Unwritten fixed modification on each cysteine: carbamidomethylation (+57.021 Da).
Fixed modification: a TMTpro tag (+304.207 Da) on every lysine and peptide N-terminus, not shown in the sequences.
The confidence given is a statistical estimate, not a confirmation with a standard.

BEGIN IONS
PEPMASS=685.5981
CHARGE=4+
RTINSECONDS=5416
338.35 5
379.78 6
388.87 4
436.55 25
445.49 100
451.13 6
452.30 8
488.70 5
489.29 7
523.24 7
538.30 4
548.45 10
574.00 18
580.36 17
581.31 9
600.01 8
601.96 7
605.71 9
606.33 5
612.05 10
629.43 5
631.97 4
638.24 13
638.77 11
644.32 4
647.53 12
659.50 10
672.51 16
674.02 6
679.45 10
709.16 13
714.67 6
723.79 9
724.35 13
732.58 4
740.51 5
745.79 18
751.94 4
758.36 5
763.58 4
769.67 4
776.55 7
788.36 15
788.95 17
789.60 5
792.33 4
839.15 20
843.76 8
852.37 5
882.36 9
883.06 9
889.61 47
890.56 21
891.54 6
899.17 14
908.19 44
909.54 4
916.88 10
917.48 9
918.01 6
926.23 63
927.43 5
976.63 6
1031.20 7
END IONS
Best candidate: LQETLSSTEEDPSEPLVQNYR
Assignment confidence: firm, 99%
Chemical formula: C111[13C]7H188N28[15N]2O44
Calculated mass: 2738.3571 Da
Mass error: +2.2 ppm
Intensity explained: 46%
Bonds covered: 10 of 20
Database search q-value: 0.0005
Residues the ladder does not order: L1-T4, L5-S6, P12-L16, N19-R21
Fragment assignments: 445.49: y7 2+ or b5 2+, 926.23: y16 2+ or b14 2+, 889.61: y7 or b5, 839.15: y14 2+, 580.36: y4, 788.36: y13 2+, 647.53: a3 or b9 2+, 659.50: y11 2+, 679.45: y5, 581.31: y4 isotope, 723.79: y12 2+, 882.36: y15 2+, 452.30: y3, 601.96: y10 2+, 1031.20: b16 2+, 776.55: b4, 976.63: b6, 769.67: b11 2+

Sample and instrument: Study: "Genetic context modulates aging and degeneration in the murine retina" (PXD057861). Biological source: Mus musculus. Experimental condition: material: retina; mixed conditions: nine mouse strains at 4, 12 and 18 months, both sexes, plus pooled carrier channel. The digesting enzyme was trypsin. Fragmentation: CID; instrument: Orbitrap Eclipse. MS2 resolution: low (0.5 m/z tolerance).